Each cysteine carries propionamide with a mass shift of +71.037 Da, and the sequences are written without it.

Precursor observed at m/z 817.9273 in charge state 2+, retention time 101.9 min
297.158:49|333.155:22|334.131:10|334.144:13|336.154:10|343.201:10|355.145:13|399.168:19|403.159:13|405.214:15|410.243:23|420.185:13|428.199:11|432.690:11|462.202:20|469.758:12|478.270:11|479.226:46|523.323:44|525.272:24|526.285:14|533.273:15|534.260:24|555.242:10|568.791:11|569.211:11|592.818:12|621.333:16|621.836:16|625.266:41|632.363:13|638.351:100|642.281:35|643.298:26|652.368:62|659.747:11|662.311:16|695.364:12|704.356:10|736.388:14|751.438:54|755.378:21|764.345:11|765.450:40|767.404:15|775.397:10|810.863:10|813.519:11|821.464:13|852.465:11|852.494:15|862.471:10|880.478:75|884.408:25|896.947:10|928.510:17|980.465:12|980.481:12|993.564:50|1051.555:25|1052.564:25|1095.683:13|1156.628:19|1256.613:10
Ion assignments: {"479.226": "y4", "642.281": "y5 +Y", "755.378": "y6 +L", "884.408": "y7 +E", "525.272": "b5", "638.351": "b6 +L", "751.438": "b7 +L", "880.478": "b8 +E", "993.564": "b9 +L", "1156.628": "b10 +Y", "333.155": "y3-H2O", "334.144": "y3-NH3", "462.202": "y4-NH3", "625.266": "y5-NH3", "980.465": "y8-NH3", "621.333": "b6-NH3", "862.471": "b8-H2O", "297.158": "int PAQ", "405.214": "int LYQ", "410.243": "int LPAQ", "523.323": "int PAQLL", "533.273": "int LYQQ", "534.260": "int ELYQ", "652.368": "int PAQLLE"}
Best candidate: DLPAQLLELYQQGF
Match probability: 90%
Mods: none
Elemental formula: C76H115N17O23
Monoisotopic mass: 1633.8352 Da
Mass error: +3.0 ppm
Matched intensity: 59%
Bond coverage: 6 of 13
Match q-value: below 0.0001
From protein: Raftlin (RFTN1, Q14699)
Species: Homo sapiens
Measured neutral mass: 1633.840 Da

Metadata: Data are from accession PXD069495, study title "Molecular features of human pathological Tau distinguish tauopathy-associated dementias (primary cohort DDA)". Organism(s): Homo sapiens. The sample: material: cerebral cortex; clinical group: chronic traumatic encephalopathy; extract: sarkosyl-insoluble fraction. The proteins underwent trypsin digestion. Acquisition instrument: timsTOF Pro.